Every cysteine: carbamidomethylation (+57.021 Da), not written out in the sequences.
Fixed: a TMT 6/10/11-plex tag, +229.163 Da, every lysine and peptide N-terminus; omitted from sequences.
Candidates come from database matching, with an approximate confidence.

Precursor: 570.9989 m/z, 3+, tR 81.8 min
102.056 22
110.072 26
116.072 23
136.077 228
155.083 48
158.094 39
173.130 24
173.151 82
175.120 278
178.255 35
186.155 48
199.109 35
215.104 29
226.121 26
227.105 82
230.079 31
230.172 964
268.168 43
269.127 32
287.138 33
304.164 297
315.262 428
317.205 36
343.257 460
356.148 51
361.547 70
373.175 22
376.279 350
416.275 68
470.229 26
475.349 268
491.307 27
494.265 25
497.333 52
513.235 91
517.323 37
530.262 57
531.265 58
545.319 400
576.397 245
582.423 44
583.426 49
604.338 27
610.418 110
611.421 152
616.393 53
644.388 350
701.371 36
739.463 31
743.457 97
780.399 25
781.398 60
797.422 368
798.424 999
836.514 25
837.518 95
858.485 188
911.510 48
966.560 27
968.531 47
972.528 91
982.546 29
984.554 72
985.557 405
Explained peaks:
- 376.279: y1 +K
- 475.349: y2 +V
- 576.397: y3 +T
- 739.463: y4 +Y
- 968.531: y6 +DN
- 317.205: b1 +S
- 416.275: b2 +V
- 545.319: b3 +E
- 644.388: b4 +V
- 743.457: b5 +V
- 858.485: b6 +D
- 972.528: b7 +N
- 517.323: a3
- 616.393: a4
- 102.056: imm E
- 136.077: imm Y
- 230.172: tag ion
First choice: SVEVVDNYTVK
P(correct): 0.99
Close rivals: none found
Mods: only the fixed ones
Formula: C71[13C]8H129N15[15N]2O24
Calculated monoisotopic mass: 1709.9605 Da
Error: +8.4 ppm
Matched intensity: 40%
Backbone bonds with an ion: 10 of 10
Species: Desulfitobacterium hafniense
Neutral mass: 1709.975 Da
Residues whose order the peaks leave open: none

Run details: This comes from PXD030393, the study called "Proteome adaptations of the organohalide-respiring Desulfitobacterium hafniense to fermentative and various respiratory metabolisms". In terms of species, the sample is from Desulfitobacterium hafniense DCB-2. Recorded for this sample: strain: DCB-2; material: cells; extract: OFF-Gel peptide fraction; fraction: 02. The peptides result from digestion with trypsin. Mass spectrometer Orbitrap Fusion Lumos, fragmentation HCD.